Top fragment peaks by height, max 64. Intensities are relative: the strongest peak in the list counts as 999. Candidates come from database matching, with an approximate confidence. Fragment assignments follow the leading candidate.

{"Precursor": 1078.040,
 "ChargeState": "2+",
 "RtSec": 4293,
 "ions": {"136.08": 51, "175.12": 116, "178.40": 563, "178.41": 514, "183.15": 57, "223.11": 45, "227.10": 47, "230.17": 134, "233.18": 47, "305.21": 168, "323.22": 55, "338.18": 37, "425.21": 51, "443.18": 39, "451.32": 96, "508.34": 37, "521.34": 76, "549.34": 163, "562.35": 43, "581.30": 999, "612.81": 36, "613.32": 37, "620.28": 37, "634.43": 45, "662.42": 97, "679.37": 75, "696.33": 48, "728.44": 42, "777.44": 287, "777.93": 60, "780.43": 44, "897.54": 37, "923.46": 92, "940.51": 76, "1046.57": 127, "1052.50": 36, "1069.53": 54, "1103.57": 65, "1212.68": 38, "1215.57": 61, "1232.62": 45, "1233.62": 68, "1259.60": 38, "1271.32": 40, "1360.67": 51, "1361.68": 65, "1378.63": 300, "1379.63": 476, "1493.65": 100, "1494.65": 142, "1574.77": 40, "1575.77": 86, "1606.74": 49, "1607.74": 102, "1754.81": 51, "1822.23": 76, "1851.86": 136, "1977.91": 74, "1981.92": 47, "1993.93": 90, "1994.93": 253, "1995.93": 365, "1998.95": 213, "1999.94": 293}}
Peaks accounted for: y1 175.12, y2 338.18, y3 425.21, y5 581.30, y6 696.33, y8 923.46, y9 1052.50, y10 1215.57, y11 1378.63, y12 1493.65, y13 1606.74, b2 549.34, b3 662.42, b4 777.44, b5 940.51, b6 1103.57, b7 1232.62, b8 1360.67, b10 1574.77, a2 521.34, a3 634.43, immonium Y 136.08, cleaved tag 305.21, b8 isotope 1361.68, y11 isotope 1379.63, y12 isotope 1494.65
Candidates, best first:
- [TMTpro]-PFLDYYEQVDGVSYR 99%
Elemental formula: C94[13C]7H144N20[15N]2O30; Calculated mass: 2154.0594 Da; Intensity explained: 47%; Backbone bonds with an ion: 12 of 14; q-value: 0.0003; Source protein: Torsin-1B (TOR1B, O14657); Protein's organism: Homo sapiens; Observed mass: 2154.065 Da; Stretches of unproven order: P1-F2, G11-V12

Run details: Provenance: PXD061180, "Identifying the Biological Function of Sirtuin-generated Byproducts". Taxonomy: Homo sapiens. Conditions of this sample: strain: HCT116; material: cell lysate; extract: soluble fraction after 48-58 °C heat gradient; multiplexed treatments: water control, O-acetyl-ADP-ribose, ADP-ribose, nicotinamide, NAD, AMP (1 mM each). Proteins were proteolysed with trypsin. The mass spectrometer used was Orbitrap Fusion Lumos, with HCD as the fragmentation method.